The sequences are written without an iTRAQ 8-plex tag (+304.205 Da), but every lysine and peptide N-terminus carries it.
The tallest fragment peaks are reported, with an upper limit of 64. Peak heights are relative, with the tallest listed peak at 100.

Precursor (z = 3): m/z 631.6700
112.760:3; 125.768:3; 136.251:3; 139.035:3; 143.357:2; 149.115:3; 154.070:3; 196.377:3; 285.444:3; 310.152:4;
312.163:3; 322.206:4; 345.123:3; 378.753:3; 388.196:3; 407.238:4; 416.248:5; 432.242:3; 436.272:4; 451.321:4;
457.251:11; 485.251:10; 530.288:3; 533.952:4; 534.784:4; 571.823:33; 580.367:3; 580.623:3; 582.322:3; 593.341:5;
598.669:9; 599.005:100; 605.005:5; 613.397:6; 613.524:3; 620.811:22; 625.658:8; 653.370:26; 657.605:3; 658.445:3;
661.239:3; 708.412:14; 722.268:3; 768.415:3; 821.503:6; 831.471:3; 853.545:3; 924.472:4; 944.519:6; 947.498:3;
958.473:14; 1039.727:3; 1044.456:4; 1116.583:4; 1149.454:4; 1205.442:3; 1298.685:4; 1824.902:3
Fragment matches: [(457.251, "y4"), (653.370, "y6"), (768.415, "y7"), (924.472, "y9"), (485.251, "b5²⁺"), (534.784, "b6²⁺"), (620.811, "b8²⁺"), (322.206, "b3-H3PO4²⁺"), (378.753, "b4-H3PO4²⁺"), (436.272, "b5-H3PO4²⁺"), (571.823, "b8-H3PO4²⁺"), (599.005, "parent-H3PO4³⁺"), (625.658, "parent-H2O³⁺")]
Sequence: RLS[Phospho]LDVGDPVPGQR
Probability: 0.90
Competing matches: none found
Modified residues: phosphorylation on S3 | Formula: C71[13C]7H134N24[15N]O27P | Theoretical neutral mass: 1891.9824 Da | Matched intensity: 56% | Species: Phaeodactylum tricornutum | Stretches of unproven order: R1-D5, P9-V10, P11-R14

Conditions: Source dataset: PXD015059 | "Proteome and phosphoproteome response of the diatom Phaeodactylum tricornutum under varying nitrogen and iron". Source organism: Phaeodactylum tricornutum. Sample conditions: material: cells. Digestion of the proteins employed trypsin. Measured on LTQ Orbitrap Velos.